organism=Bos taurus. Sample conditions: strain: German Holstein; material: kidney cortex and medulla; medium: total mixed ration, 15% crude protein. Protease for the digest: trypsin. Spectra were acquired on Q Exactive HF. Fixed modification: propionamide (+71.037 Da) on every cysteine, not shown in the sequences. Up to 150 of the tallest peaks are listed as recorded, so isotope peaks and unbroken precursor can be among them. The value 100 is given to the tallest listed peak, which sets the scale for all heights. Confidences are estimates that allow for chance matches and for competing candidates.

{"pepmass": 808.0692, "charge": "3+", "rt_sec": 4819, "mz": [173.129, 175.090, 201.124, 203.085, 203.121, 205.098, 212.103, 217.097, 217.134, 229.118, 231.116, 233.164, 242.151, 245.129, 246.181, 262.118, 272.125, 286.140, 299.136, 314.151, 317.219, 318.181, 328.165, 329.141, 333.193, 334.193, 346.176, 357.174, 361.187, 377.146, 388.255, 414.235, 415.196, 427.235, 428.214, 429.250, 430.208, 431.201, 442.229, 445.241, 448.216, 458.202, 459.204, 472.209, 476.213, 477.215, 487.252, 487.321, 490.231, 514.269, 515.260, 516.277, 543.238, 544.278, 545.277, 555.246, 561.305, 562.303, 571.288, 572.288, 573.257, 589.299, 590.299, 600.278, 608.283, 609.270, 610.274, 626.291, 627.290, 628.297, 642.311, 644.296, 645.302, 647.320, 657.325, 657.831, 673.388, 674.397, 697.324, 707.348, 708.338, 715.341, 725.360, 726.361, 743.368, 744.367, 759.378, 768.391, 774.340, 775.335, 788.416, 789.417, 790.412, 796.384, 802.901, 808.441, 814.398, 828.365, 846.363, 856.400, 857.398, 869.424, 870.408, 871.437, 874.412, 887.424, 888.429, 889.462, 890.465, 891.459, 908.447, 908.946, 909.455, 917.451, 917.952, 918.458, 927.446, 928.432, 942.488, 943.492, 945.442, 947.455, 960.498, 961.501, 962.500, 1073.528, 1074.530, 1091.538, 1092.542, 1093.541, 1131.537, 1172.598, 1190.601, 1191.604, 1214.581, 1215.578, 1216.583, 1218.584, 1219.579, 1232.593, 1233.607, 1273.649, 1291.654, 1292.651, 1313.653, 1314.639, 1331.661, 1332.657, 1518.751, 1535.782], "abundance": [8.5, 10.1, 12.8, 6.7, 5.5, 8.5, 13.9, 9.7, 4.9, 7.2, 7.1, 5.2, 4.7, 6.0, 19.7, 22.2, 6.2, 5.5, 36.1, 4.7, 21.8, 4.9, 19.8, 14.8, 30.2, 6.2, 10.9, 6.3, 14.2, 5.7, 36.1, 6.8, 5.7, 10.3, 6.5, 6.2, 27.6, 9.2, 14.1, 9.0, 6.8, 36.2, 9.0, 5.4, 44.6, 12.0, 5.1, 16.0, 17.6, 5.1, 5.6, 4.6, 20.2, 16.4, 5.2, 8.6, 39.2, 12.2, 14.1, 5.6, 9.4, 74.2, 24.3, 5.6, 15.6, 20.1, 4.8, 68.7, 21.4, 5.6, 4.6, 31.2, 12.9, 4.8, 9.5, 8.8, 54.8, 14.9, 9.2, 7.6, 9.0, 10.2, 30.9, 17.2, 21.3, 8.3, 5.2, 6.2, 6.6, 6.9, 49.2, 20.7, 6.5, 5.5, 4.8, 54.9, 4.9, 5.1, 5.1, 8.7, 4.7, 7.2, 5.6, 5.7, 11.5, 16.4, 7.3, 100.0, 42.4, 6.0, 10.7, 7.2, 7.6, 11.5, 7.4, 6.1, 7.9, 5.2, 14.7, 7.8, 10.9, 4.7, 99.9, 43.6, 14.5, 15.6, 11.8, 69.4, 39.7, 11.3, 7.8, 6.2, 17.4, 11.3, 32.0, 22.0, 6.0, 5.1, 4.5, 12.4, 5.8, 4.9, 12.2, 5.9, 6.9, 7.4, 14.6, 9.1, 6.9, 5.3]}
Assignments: int(TV-CO) = 173.129, int(MA-CO) = 175.090, int(TV) = 201.124, int(MA) = 203.085, int(VM-CO) = 203.121, b2 = 205.098, int(PN) = 212.103, int(PF-CO) = 217.134, int(DI) = 229.118, int(VM) = 231.116, int(VAA) = 242.151, int(PF) = 245.129, y2 = 246.181, b3 = 262.118, int(GVD) = 272.125, int(GEV) = 286.140, int(PNS) = 299.136, y3 = 317.219, int(PFT-H2O) = 328.165, a4 = 333.193, a4 isotope = 334.193, int(PFT) = 346.176, int(GEVA) = 357.174, b4 = 361.187, y4 = 388.255, int(PFTV) = 445.241, a5 = 448.216, b5-H2O = 458.202, b5-H2O isotope = 459.204, b5 = 476.213, b5 isotope = 477.215, y5 = 487.321, a6 = 561.305, a6 isotope = 562.303, b6-H2O = 571.288, b6-H2O isotope = 572.288, b6 = 589.299, b6 isotope = 590.299, int(PFTVMA) = 647.320, y7 = 673.388, y7 isotope = 674.397, y15++ = 768.391, y8 = 788.416, y8 isotope = 789.417, y16-H2O++ = 802.901, b9 = 887.424, b9 isotope = 888.429, y9 = 889.462, y9 isotope = 890.465, y18-H2O++ = 908.447, y18-H2O++ isotope = 908.946, y18-H2O++ 2nd isotope = 909.455, y18++ = 917.451, y18++ isotope = 917.952, y18++ 2nd isotope = 918.458, y10-H2O = 942.488, y10-H2O isotope = 943.492, y10 = 960.498, y10 isotope = 961.501, y10 2nd isotope = 962.500, y11-H2O = 1073.528, y11-H2O isotope = 1074.530, y11 = 1091.538, y11 isotope = 1092.542, y11 2nd isotope = 1093.541, b11 = 1131.537, y12-H2O = 1172.598, y12 = 1190.601, y12 isotope = 1191.604, b12-H2O = 1214.581, b12-H2O isotope = 1215.578, b12-H2O 2nd isotope = 1216.583, b12 = 1232.593, b12 isotope = 1233.607, y13-H2O = 1273.649, y13 = 1291.654, y13 isotope = 1292.651, b13-H2O = 1313.653, b13-NH3 = 1314.639, b13 = 1331.661, b13 isotope = 1332.657, y15-NH3 = 1518.751, y15 = 1535.782
Best hit: FGGVDIPNSPFTVMATDGEVAAVK
Chance of being right: 99%
Modified residues: none
Elemental formula: C108H168N26O35S
Share of listed intensity explained: 67%
Cleavages seen: 17 of 23
Protein: Filamin B (FLNB, E1BKX7)
Position in protein: 1721-1744